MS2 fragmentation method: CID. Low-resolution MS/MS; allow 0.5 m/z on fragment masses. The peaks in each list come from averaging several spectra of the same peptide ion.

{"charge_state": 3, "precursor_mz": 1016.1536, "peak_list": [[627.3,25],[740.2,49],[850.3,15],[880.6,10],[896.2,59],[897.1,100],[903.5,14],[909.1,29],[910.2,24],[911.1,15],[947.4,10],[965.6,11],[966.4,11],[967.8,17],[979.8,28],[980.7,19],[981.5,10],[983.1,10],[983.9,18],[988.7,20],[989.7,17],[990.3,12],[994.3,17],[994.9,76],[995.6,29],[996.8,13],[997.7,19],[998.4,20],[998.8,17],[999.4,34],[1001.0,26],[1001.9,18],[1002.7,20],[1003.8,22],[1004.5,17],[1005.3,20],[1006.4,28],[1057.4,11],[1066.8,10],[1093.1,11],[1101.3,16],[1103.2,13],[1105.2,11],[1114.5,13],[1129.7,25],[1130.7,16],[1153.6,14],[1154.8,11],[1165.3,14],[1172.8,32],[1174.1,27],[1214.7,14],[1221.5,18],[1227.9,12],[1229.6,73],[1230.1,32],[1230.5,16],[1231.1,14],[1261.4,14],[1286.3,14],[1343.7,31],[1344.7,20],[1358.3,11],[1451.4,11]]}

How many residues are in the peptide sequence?
A total of 29 residues.

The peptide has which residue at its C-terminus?
Lysine [K].

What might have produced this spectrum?
GM(ox)GVDIISGSLALGPIHEFHSDGFSETEK, secure, 99%

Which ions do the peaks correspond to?
y6 (740.2), y9 +SDG (999.4), y15(2+) (880.6), y16(2+) +G (909.1), y17(2+) +L (965.6), y18(2+) +A (1001.0), y20(2+) +SL (1101.3), y21(2+) +G (1129.7), y22(2+) +S (1172.8), y23(2+) +I (1229.6), y24(2+) +I (1286.3), y25(2+) +D (1343.7), y25(3+) (896.2), b24(2+) (1227.9)

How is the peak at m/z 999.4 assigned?
m/z: 999.4 | Ion: y9 | Description: the last 9 residues (SDGFSETEK), charge 1+

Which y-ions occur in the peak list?
y6, y9, y15, y16, y17, y18, y20, y21, y22, y23, y24 and y25.